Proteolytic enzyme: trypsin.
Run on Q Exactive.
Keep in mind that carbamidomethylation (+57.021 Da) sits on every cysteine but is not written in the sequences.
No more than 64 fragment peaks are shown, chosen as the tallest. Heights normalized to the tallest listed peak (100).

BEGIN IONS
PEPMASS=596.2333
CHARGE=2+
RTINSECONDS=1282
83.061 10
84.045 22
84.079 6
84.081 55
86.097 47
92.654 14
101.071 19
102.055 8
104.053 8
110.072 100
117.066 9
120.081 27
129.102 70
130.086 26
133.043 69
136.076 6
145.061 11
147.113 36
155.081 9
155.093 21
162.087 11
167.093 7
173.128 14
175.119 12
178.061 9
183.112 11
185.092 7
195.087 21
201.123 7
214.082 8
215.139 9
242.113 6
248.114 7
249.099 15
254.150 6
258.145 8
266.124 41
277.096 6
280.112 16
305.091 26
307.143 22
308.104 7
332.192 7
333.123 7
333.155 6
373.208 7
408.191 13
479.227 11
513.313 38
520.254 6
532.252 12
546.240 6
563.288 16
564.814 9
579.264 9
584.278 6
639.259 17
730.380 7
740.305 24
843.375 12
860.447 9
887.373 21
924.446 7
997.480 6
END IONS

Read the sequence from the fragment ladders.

The precursor is at m/z 596.2333, its charge is 2+, and its neutral mass is 1190.452 Da.

Reading from the C-terminal end, the y series starts at water plus a proton (19.018):
y1 147.113: +128.095 = K
y2 307.143: +160.030 = C(+57.02)
y3 408.191: +101.048 = T
y4 479.227: +71.036 = A
y5 639.259: +160.032 = C(+57.02)
y6 740.305: +101.046 = T
y7 887.373: +147.068 = F
Step from the final y ion to the whole peptide (MH+): 304.09 = an open gap

From the N-terminus, the b series, with one proton (1.007) as its origin:
b2 145.061: +144.054 = a gap that fits G + S (order open)
b3 305.091: +160.030 = C(+57.02)

What the steps support is [144.054]CFTCATCK; they leave the rest open.

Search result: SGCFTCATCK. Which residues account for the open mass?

144.054: SG, 144.053 by calculation
Calculated mass 1190.452 Da; observed 1190.452 Da.

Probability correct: 99%
Peak labels: 84.08 = immonium K-17, 117.07 = a2, 120.08 = immonium F, 129.10 = y1-18, 130.09 = y1-17, 133.04 = immonium C(cam), 145.06 = b2, 147.11 = y1, 277.10 = a3, 305.09 = b3, 307.14 = y2, 333.12 = int TCA, 408.19 = y3, 479.23 = y4, 639.26 = y5, 740.31 = y6, 887.37 = y7